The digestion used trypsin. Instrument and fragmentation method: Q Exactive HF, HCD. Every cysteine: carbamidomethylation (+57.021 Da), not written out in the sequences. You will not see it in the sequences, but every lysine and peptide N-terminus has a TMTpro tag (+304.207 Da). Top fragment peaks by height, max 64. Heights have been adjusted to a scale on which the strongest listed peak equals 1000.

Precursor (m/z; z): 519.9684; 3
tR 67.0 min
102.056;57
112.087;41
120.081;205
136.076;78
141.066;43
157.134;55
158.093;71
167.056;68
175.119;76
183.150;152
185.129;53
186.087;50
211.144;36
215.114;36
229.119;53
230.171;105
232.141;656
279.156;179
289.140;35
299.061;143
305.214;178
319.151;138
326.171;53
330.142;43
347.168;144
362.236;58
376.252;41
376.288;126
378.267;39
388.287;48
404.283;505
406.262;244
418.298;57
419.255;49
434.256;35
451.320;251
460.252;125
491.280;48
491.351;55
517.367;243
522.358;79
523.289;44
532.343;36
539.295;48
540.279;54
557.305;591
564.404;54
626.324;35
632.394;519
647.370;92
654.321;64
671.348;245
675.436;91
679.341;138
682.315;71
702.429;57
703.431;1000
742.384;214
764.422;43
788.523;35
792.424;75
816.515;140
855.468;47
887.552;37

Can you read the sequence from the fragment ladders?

Charge 3+ and m/z 519.9684 put the neutral mass of the precursor at 1556.883 Da.

Beginning at water plus a proton (19.018), read the y ions from the C-terminus:
y1 175.119: +156.101 = R
y2 232.141: +57.022 = G
y3 347.168: +115.027 = D
y4 460.252: +113.084 = L/I
y5 557.305: +97.053 = P
y6 671.348: +114.043 = N
y7 742.384: +71.036 = A
y8 855.468: +113.084 = L/I
What is left from the last y ion to MH+: 702.42 = an unresolved gap

Take a proton (1.007) as the start and read the b series from the N-terminus:
b1 404.283: +403.276 = V with the terminal +304.21
b2 517.367: +113.084 = L/I
b3 632.394: +115.027 = maybe D
b4 703.431: +71.037 = A
b5 816.515: +113.084 = L/I
b6 887.552: +71.037 = A

What the steps support is VL<115.027>ALANPLDGR; they leave the rest open. Read L as L or I.

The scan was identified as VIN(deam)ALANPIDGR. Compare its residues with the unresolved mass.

Gap 115.027 -> N(deam) (115.027)
Its calculated mass is 1556.885 Da, and the precursor gives 1556.883.

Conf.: 99%
Identified fragments:
* 175.119 = y1
* 232.141 = y2
* 347.168 = y3
* 460.252 = y4
* 557.305 = y5
* 279.156 = y5^2
* 671.348 = y6
* 742.384 = y7
* 855.468 = y8
* 404.283 = b1
* 517.367 = b2
* 632.394 = b3
* 703.431 = b4
* 816.515 = b5
* 887.552 = b6
* 158.093 = y1-NH3
* 215.114 = y2-NH3
* 330.142 = y3-NH3
* 539.295 = y5-H2O
* 540.279 = y5-NH3
* 654.321 = y6-NH3
* 376.288 = a1
* 675.436 = a4
* 788.523 = a5
* 157.134 = internal-AL-CO
* 183.150 = internal-PI-CO
* 185.129 = internal-AL
* 186.087 = internal-AN
* 211.144 = internal-PI
* 229.119 = internal-IN(deam)
* 326.171 = internal-PID
* 112.087 = imm R-NH3
* 305.214 = whole tag